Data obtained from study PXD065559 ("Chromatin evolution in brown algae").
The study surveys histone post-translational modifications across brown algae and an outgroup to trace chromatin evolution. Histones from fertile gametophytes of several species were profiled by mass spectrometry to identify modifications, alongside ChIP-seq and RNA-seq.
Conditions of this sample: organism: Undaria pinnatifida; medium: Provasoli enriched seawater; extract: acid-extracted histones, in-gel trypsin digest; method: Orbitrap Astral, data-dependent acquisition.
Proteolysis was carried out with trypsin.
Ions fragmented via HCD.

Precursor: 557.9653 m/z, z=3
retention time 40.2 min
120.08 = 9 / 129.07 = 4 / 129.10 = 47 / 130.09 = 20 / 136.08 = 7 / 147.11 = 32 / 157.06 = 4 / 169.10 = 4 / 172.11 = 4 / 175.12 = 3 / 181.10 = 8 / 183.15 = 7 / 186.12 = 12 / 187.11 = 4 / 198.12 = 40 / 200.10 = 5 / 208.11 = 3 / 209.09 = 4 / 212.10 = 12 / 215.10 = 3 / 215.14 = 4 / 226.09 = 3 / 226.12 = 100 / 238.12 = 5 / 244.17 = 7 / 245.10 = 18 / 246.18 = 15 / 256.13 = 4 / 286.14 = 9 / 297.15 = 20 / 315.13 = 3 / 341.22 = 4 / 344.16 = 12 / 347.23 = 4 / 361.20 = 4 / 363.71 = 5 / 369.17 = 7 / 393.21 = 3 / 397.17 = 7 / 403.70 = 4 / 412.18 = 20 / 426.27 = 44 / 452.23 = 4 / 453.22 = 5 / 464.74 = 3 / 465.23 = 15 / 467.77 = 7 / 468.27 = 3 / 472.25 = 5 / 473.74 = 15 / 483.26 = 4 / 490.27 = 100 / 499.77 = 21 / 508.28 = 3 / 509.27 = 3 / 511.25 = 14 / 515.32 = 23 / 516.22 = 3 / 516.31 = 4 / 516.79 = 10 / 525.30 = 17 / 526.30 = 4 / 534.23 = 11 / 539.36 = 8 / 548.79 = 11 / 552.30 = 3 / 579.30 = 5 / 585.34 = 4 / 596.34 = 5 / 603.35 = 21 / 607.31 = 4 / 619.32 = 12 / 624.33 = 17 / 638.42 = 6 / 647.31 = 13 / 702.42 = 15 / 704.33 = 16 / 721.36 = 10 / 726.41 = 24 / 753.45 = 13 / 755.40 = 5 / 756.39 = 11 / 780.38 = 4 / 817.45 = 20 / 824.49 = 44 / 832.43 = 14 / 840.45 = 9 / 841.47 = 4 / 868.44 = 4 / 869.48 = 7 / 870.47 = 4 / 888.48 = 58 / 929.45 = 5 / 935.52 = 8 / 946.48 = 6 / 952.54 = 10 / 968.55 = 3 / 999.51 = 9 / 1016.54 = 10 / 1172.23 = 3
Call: RDFS(+27.99)IGKNPNPASIK, long shot / (+27.99)-RDFSIGKNPNPASIK, long shot
Observed mass: 1670.874 Da
Ions assigned, taking the likeliest candidate: 147.11 y1, 347.23 y3, 515.32 y5, 726.41 y7, 363.71 y7(2+), 840.45 y8, 968.55 y9, 534.23 b4, 647.31 b5, 704.33 b6, 832.43 b7, 946.48 b8, 473.74 b8(2+), 129.10 y1-18, 130.09 y1-17, 516.22 b4-18, 929.45 b8-17, 464.74 b8-18(2+), 465.23 b8-17(2+), 619.32 a5, 238.12 int(PAS-18), 256.13 int(PAS), 286.14 int(S(+27.99)IG), 120.08 imm(F)